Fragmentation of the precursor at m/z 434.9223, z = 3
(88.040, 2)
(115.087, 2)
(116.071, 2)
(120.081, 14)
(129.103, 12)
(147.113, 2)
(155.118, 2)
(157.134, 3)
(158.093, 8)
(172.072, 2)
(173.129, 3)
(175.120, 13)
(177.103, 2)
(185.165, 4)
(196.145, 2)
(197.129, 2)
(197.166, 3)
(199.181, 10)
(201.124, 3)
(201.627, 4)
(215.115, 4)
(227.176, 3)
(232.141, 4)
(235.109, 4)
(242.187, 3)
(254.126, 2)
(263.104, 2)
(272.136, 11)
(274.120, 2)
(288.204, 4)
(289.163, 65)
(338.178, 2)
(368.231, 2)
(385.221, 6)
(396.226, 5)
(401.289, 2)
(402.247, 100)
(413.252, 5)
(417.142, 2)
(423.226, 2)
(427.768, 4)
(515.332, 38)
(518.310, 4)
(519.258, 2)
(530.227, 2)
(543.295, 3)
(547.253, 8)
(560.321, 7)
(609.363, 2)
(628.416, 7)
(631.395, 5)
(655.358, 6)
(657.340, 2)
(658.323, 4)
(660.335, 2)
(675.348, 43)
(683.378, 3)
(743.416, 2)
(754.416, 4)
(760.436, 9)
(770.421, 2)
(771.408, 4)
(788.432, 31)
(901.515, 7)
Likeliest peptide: KIGNFDIIIGGR
Confidence in the match: 0.99
Next best: none found
Modified residues: none | Formula: C59H99N17O16 | Theoretical neutral mass: 1301.7456 Da | Precursor error: -0.4 ppm | Backbone bonds with an ion: 9 of 11
Ion assignments:
175.120,y1
232.141,y2
289.163,y3
402.247,y4
201.627,y4²⁺
515.332,y5
628.416,y6
242.187,b2
413.252,b4
560.321,b5
675.348,b6
338.178,b6²⁺
788.432,b7
901.515,b8
158.093,y1-NH3
215.115,y2-NH3
272.136,y3-NH3
385.221,y4-NH3
396.226,b4-NH3
543.295,b5-NH3
657.340,b6-H2O
658.323,b6-NH3
770.421,b7-H2O
771.408,b7-NH3
760.436,a7
172.072,internal GN
199.181,internal II-CO
227.176,internal II
235.109,internal FD-CO
263.104,internal FD
88.040,immonium D
120.081,immonium F

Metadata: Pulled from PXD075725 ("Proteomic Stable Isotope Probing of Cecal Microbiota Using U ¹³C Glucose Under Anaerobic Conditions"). Sample conditions: organism: mouse cecal microbiota; treatment: 100% U-13C glucose labelling; medium: deoxygenated M9 medium with 0.3 g/L sodium thioglycolate; setting: anaerobic incubation. Digestion: trypsin. Spectra from Orbitrap Fusion Lumos, fragmentation method HCD.